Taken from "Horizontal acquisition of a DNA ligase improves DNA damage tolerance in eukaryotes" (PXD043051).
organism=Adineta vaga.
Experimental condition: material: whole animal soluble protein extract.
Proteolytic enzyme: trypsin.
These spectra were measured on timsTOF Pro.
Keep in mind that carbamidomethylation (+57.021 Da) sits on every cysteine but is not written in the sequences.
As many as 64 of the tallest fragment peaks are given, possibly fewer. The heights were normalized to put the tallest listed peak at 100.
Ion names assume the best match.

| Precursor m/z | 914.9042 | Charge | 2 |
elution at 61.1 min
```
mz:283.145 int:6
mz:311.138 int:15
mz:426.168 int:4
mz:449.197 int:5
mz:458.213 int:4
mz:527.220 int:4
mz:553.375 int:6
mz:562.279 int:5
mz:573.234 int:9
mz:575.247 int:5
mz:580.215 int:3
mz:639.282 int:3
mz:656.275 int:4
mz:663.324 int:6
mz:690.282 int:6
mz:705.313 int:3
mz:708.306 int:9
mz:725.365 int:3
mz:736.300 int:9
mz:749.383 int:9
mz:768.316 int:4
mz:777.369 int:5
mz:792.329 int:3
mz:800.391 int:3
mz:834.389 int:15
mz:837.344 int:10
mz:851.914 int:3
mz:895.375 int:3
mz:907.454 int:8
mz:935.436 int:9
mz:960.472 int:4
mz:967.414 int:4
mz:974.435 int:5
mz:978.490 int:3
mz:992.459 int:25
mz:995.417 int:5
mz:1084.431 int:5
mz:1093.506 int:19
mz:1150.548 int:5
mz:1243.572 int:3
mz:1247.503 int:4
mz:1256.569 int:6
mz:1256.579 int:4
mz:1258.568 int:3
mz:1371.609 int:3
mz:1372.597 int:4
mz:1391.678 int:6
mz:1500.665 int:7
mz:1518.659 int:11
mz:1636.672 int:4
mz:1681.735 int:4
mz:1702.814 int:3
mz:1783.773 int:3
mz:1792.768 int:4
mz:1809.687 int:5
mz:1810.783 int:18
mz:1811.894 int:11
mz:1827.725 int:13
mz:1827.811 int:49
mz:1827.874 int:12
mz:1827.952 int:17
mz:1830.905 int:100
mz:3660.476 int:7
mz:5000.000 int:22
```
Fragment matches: 449.197 y3, 562.279 y4, 663.324 y5, 777.369 y6, 834.389 y7, 935.436 y8, 992.459 y9, 1093.506 y10, 1256.569 y11, 1371.609 y12, 1518.659 y13, 1681.735 y14, 311.138 b2, 458.213 b3, 573.234 b4, 736.300 b5, 837.344 b6, 995.417 b8, 1500.665 y13-H2O, 1636.672 b14-H2O, 283.145 a2, 708.306 a5, 967.414 a8, 426.168 YFD internal
Suggested sequence: FYFDYTGTGNTLNCR
Est. probability: 99%
Could also be: -
Calculated monoisotopic mass: 1827.7886 Da
Explained intensity: 35%
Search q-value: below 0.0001
Order not shown by the fragments: N13-R15